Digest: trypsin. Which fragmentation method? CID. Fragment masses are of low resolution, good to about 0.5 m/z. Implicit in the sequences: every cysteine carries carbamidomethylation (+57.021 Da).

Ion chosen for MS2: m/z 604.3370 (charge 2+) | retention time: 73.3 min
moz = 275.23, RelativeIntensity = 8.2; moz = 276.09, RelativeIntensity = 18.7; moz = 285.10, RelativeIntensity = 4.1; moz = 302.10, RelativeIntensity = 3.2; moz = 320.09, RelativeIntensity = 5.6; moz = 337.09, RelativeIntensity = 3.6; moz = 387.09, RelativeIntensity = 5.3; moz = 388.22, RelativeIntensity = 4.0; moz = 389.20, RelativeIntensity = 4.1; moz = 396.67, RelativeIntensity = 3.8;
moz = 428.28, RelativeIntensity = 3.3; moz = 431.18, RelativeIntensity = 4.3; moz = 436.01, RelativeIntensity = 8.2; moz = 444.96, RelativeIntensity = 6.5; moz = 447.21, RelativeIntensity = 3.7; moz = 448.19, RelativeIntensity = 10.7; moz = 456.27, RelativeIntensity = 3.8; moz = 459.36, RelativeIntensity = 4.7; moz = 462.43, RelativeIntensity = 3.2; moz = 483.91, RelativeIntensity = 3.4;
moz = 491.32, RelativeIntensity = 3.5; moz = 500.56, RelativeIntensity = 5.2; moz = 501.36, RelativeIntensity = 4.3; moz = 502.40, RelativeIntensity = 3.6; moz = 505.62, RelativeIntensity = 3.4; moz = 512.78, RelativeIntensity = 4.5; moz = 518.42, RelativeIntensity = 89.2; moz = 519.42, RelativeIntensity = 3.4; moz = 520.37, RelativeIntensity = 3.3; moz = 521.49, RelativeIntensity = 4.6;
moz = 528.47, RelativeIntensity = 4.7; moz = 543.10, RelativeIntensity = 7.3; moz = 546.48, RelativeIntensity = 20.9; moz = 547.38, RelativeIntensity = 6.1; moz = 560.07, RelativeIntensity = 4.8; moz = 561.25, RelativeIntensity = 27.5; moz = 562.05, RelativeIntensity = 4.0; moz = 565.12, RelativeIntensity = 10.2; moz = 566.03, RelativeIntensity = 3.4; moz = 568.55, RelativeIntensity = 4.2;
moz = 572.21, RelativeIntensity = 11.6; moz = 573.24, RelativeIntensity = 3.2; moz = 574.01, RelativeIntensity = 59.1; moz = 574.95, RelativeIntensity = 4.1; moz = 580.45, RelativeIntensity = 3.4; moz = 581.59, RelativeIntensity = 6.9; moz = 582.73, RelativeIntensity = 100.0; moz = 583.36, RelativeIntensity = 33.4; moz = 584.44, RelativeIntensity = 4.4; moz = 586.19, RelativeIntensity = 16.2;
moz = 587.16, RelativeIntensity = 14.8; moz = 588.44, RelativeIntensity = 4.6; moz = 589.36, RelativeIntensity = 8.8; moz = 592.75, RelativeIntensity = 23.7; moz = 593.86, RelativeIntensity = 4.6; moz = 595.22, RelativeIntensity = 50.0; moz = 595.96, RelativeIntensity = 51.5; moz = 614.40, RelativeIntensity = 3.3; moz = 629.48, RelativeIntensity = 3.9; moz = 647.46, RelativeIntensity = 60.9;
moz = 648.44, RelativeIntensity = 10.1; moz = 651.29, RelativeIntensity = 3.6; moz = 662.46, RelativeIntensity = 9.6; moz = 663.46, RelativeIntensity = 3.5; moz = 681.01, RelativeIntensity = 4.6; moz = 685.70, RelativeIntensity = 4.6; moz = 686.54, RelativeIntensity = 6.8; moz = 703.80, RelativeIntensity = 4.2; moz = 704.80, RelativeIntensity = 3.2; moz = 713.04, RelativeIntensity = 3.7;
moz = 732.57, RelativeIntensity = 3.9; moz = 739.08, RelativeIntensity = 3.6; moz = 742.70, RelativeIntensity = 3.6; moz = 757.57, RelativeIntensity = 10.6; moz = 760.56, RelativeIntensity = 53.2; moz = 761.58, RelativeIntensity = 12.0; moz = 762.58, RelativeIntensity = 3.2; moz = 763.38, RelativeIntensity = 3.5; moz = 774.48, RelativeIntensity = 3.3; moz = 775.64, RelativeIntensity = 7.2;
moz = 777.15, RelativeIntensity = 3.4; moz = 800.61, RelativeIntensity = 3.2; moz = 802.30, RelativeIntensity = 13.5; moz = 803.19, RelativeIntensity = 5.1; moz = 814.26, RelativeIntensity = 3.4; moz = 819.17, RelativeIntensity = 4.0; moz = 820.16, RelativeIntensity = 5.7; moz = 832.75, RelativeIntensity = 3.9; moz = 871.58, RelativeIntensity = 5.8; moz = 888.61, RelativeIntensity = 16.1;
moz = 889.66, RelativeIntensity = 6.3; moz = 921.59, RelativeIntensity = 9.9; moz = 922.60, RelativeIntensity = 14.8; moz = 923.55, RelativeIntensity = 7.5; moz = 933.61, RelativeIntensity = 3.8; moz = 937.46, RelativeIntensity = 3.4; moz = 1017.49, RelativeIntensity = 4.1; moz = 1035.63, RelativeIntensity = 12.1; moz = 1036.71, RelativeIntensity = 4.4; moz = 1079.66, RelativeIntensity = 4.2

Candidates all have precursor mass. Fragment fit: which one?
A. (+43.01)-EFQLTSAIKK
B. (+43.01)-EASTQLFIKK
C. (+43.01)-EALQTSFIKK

A

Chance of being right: 85%
Annotation:
y9²⁺ 518.42
y6 647.46
y7 760.56
precursor-H2O²⁺ 595.22
b4 561.25
y5 546.48
y8 888.61
y9 1035.63
y7 13C 761.58
b3 448.19
y6 13C 648.44
b5 662.46
y2 275.23
y8-H2O²⁺ 436.01
y8 13C 889.66
y5 13C 547.38
y8-NH3 871.58
b2 320.09
y5-H2O 528.47
y4 459.36
y9 13C 1036.71
b3-NH3 431.18
y6-H2O 629.48
b8 933.61
b5 13C 663.46
b2-H2O 302.10